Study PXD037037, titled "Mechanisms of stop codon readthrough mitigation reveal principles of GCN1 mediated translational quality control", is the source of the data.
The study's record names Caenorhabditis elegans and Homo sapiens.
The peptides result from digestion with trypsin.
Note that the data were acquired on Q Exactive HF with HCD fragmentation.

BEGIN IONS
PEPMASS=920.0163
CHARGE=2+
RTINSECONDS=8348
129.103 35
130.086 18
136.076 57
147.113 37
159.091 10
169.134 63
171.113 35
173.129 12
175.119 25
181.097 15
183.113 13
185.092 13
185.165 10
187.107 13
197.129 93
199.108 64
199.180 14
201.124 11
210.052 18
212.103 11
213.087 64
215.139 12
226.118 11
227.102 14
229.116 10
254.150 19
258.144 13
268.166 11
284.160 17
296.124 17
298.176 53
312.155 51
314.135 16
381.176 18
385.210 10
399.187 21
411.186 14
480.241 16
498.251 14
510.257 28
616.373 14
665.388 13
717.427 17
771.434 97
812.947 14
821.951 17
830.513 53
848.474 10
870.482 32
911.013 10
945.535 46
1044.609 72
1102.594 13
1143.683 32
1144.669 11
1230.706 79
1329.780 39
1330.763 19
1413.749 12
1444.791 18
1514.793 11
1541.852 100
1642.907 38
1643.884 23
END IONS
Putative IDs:
* VPTPDVSVVDLTARLEK: 99%
PTMs: none
Formula: C81H139N21O27
Theoretical neutral mass: 1838.0149 Da
Precursor error: +1.7 ppm
Cleavages seen: 13 of 16
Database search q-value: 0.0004
Measured neutral mass: 1838.018 Da
Residues whose order the peaks leave open: A13-E16
Peak assignments:
y1-18 129.10
y1-17 130.09
y1 147.11
a2 169.13
internal PT-28 171.11
internal PT-18 181.10
internal PD-28 185.09
internal VS 187.11
b2 197.13
internal PT 199.11
internal PD 213.09
internal LT 215.14
y2-18 258.14
internal TPD-18 296.12
b3 298.18
internal PDV 312.16
internal TPD 314.14
internal PDVS 399.19
internal PTPD 411.19
b5 510.26
y5 616.37
y12^2+ 665.39
y6 717.43
y14^2+ 771.43
y15-18^2+ 812.95
y15^2+ 821.95
y7 830.51
y16^2+ 870.48
precursor-18^2+ 911.01
y8 945.54
y9 1044.61
y10 1143.68
y11 1230.71
y12 1329.78
y13 1444.79
y14 1541.85
y15 1642.91